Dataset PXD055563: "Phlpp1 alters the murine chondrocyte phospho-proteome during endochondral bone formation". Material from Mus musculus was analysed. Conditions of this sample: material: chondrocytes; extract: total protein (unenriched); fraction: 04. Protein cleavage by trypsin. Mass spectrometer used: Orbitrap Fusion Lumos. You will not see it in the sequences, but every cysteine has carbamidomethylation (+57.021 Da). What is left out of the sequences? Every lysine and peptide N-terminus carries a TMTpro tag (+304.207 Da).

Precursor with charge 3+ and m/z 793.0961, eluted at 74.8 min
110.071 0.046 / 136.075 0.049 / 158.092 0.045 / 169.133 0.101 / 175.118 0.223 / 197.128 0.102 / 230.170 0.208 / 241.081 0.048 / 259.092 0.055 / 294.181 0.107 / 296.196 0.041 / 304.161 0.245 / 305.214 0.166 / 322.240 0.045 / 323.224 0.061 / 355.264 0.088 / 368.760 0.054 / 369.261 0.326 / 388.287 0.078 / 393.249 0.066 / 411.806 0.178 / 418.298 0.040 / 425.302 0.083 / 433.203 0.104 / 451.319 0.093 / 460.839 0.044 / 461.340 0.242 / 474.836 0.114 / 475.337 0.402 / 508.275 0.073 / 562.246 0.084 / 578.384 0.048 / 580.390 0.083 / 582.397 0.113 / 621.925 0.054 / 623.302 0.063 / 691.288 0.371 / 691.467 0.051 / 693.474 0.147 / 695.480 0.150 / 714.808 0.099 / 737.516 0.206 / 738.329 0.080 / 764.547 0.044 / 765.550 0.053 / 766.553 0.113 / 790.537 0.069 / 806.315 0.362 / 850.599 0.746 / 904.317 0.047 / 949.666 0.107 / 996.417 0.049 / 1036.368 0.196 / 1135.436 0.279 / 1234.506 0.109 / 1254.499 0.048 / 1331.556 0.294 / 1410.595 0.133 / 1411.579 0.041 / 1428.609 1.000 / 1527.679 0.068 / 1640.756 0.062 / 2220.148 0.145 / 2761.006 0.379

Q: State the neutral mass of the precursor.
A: 2376.266 Da, which is the difference m/z − 1.00728 multiplied by 3.

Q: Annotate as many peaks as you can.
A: 175.12: y1+ | 304.16: y2+ | 433.20: y3+ | 562.25: y4+ | 691.29: y5+ | 806.32: y6+ | 1036.37: y8+ | 1135.44: y9+ | 1234.51: y10+ | 1331.56: y11+ | 1428.61: y12+ | 714.81: y12++ | 1527.68: y13+ | 1640.76: y14+ | 737.52: b1+ | 369.26: b1++ | 850.60: b2+ | 949.67: b3+ | 475.34: b3++ | 621.93: b6++ | 158.09: y1-NH3+ | 904.32: y7-NH3+ | 1410.60: y12-H2O+ | 1411.58: y12-NH3+ | 169.13: VP-CO internal | 197.13: VP internal | 241.08: EE-H2O internal | 259.09: EE internal | 294.18: VPP internal | 296.20: PVV internal | 393.25: VPPV internal | 508.28: PPVVD internal | 623.30: PPVVDD internal | 305.21: cleaved tag

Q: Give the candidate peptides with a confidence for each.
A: KLVPPVVDDDEEEER (prob. 99%)

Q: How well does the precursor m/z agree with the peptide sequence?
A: Theory gives m/z 793.0963; the error is then -0.2 ppm.

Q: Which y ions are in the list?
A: y1, y2, y3, y4, y5, y6, y8, y9, y10, y11, y12, y13 and y14.